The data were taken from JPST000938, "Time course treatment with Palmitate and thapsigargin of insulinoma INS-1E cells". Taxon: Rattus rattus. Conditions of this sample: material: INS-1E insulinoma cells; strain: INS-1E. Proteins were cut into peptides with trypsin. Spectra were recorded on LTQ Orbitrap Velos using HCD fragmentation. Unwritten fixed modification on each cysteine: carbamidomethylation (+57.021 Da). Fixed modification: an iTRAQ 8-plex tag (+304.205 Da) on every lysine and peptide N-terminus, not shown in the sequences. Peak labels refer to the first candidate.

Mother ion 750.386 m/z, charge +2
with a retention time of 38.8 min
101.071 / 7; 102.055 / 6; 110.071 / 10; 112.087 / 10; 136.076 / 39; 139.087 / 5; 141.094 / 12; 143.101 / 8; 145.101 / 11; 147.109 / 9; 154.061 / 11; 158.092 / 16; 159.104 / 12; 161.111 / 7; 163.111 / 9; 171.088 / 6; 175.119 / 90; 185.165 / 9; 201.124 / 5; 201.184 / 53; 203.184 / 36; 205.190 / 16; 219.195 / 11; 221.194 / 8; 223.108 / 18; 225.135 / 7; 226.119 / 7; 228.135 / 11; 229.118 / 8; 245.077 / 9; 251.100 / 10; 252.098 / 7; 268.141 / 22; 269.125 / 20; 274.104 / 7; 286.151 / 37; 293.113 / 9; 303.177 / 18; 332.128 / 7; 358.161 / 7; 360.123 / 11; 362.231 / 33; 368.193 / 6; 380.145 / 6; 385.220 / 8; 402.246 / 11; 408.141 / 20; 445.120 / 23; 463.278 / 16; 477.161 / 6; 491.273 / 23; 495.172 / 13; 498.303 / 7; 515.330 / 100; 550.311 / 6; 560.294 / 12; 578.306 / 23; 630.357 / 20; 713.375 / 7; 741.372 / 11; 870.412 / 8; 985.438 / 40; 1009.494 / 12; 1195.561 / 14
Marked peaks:
175.119	y1
303.177	y2
402.246	y3
515.330	y4
630.357	y5
1009.494	y8
362.231	b1
491.273	b2
578.306	b3
741.372	b4
870.412	b5
985.438	b6
158.092	y1-NH3
286.151	y2-NH3
385.220	y3-NH3
498.303	y4-NH3
560.294	b3-H2O
463.278	a2
550.311	a3
713.375	a4
201.124	DL-CO internal
223.108	SY-CO internal
228.135	VQ internal
229.118	DL internal
245.077	ED internal
251.100	SY internal
293.113	YE internal
358.161	EDL internal
380.145	ESY internal
408.141	YED internal
495.172	SYED internal
101.071	immonium Q
102.055	immonium E
112.087	immonium R-NH3
136.076	immonium Y
Candidates:
- GESYEDLVQR, near certain, 99%
Modifications: only the fixed ones
Molecular formula: C57[13C]7H102N17[15N]O23
Monoisotopic mass: 1498.7570 Da
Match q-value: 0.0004
Measured neutral mass: 1498.757 Da
Order not fixed by the main ion series: none